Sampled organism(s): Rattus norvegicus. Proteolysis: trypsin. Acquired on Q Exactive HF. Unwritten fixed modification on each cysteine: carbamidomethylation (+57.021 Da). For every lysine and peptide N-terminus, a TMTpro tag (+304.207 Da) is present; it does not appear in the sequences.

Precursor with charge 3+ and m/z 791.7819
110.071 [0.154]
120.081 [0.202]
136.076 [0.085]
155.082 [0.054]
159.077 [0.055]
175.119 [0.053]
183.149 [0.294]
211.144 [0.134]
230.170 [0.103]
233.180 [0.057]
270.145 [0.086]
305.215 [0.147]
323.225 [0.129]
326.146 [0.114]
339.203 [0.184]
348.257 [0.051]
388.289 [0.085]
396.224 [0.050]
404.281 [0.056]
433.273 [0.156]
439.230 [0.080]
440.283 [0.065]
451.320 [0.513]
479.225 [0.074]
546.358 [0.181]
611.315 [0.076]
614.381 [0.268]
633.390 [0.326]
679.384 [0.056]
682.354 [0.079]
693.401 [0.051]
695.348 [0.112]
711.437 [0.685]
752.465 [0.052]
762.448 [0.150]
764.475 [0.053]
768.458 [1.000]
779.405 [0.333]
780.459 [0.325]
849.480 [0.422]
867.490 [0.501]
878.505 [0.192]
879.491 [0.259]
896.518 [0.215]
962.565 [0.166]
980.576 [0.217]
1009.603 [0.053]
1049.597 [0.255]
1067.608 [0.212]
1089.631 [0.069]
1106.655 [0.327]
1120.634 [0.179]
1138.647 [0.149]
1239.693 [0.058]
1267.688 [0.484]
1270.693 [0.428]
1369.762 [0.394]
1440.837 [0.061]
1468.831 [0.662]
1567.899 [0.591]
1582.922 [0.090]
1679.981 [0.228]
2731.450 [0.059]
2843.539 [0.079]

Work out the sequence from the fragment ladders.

Neutral mass 2372.324 Da (precursor m/z 791.7819, 3+).

Here is the y series, read from the C-terminus and starting from water plus a proton (19.018):
y1 451.320: +432.302 = K(+304.21)
y2 614.381: +163.061 = Y
y3 711.437: +97.056 = P
y4 768.458: +57.021 = G
y5 896.518: +128.060 = Q
y6 1009.603: +113.085 = L/I
y7 1106.655: +97.052 = P
How far from the last y ion to MH+? 1266.68 = an unresolved gap

b-ion ladder, read starting at the N-terminus, from a single proton (1.007):
b1 433.273: +432.266 = Q with the terminal +304.21
b2 546.358: +113.085 = L/I
b3 633.390: +87.032 = S
b4 780.459: +147.069 = F
b5 867.490: +87.031 = S
b6 980.576: +113.086 = L/I
b7 1067.608: +87.032 = S
b8 1138.647: +71.039 = A
b9 1267.688: +129.041 = E

Peptide match QLSFSLSAEPIQGPYK; calc. mass 2372.324 Da. These steps cannot tell L from I.

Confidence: confident, 99%
Peaks accounted for: {"F immonium": 120.081, "Y immonium": 136.076, "GP internal": 155.082, "SA internal": 159.077, "PI-CO internal": 183.149, "PI internal": 211.144, "intact tag": 305.215, "PIQ internal": 339.203, "PIQG internal": 396.224, "b(1)": 433.273, "y(1)": 451.320, "b(2)": 546.358, "y(2)": 614.381, "b(3)": 633.390, "y(3)": 711.437, "a(4)": 752.465, "b(4)-H2O": 762.448, "y(4)": 768.458, "b(4)": 780.459, "b(5)-H2O": 849.480, "b(5)": 867.490, "y(5)-NH3": 879.491, "y(5)": 896.518, "b(6)-H2O": 962.565, "b(6)": 980.576, "y(6)": 1009.603, "b(7)-H2O": 1049.597, "b(7)": 1067.608, "y(7)-NH3": 1089.631, "y(7)": 1106.655, "b(8)-H2O": 1120.634, "b(8)": 1138.647, "a(9)": 1239.693, "b(9)": 1267.688}